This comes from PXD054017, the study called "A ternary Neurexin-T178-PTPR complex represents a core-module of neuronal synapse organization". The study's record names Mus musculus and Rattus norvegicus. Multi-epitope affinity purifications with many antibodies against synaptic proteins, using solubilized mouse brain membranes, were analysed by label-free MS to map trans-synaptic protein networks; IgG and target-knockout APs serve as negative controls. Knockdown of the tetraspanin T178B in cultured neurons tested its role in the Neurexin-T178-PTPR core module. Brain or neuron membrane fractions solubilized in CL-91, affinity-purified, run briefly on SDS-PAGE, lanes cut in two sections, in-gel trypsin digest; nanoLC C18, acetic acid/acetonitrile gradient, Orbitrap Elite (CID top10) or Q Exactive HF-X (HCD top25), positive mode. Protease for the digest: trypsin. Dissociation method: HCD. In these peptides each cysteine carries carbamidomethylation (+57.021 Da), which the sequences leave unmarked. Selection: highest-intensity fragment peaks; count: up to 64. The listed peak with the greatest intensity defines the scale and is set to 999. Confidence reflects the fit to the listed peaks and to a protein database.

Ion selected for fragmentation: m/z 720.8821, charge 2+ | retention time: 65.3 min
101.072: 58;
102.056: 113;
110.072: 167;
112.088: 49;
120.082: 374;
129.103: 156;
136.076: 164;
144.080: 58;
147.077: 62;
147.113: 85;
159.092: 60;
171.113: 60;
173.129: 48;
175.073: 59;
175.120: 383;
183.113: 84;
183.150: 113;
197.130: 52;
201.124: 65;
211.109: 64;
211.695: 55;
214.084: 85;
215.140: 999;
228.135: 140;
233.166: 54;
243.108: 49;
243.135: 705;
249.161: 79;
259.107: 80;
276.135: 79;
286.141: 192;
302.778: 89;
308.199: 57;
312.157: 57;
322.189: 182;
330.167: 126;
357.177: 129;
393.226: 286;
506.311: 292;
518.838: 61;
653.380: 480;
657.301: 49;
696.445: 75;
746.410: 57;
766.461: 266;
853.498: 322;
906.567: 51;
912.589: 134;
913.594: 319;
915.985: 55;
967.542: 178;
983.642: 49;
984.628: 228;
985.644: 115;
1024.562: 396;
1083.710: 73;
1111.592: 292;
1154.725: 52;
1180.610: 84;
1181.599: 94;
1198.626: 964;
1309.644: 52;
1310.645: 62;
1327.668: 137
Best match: IESSGNSLFLAFR (99%)
Modifications: none | Calculated monoisotopic mass: 1439.7409 Da | Error: +6.1 ppm | Explained intensity: 68% | Backbone bonds with an ion: 12 of 12
Interpreted peaks: 102.056 (imm(E)), 112.088 (imm(R-NH3)), 120.082 (imm(F)), 147.077 (internal-SS-CO), 173.129 (internal-SL-CO), 175.073 (internal-SS), 175.120 (y1), 183.113 (internal-SL-H2O), 201.124 (internal-SL), 215.140 (a2), 243.135 (b2), 259.107 (internal-SGN), 312.157 (b3-H2O), 322.189 (y2), 330.167 (b3), 393.226 (y3), 506.311 (y4), 653.380 (y5), 766.461 (y6), 853.498 (y7), 967.542 (y8), 1024.562 (y9), 1111.592 (y10), 1180.610 (y11-H2O), 1181.599 (y11-NH3), 1198.626 (y11), 1310.645 (y12-NH3), 1327.668 (y12)